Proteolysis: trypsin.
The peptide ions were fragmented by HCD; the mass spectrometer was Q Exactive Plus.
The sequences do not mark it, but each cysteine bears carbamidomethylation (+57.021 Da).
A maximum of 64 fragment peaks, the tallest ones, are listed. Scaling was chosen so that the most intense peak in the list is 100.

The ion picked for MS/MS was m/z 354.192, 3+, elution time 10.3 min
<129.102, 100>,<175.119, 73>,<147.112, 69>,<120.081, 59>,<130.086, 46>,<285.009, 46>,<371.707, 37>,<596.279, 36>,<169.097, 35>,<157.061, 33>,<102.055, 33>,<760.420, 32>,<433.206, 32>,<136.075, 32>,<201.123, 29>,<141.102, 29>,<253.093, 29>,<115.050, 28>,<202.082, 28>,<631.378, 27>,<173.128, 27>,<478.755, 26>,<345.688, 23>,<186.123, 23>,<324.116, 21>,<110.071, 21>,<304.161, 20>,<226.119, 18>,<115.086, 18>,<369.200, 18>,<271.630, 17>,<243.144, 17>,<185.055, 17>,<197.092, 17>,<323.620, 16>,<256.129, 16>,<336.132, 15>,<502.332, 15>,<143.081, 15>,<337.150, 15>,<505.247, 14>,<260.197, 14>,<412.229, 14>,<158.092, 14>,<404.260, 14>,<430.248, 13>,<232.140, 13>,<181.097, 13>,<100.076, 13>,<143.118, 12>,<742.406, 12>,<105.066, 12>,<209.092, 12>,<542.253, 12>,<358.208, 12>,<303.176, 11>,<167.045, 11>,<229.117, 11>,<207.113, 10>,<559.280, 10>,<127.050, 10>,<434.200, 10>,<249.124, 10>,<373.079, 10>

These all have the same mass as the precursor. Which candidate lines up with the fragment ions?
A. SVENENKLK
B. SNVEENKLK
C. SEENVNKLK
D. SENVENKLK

Option B, SNVEENKLK. Matched b and y ions stand at 4 for A, 7 for B, 3 for C and 4 for D.

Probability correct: 99%
What each peak is:
- y1-H2O, 129.10
- y1, 147.11
- y1-NH3, 130.09
- y6-H2O^2, 371.71
- immonium E, 102.06
- y6, 760.42
- b2, 202.08
- y5, 631.38
- y8-NH3^2, 478.76
- b2-NH3, 185.06
- y4, 502.33
- y2, 260.20
- y7^2, 430.25
- y6-H2O, 742.41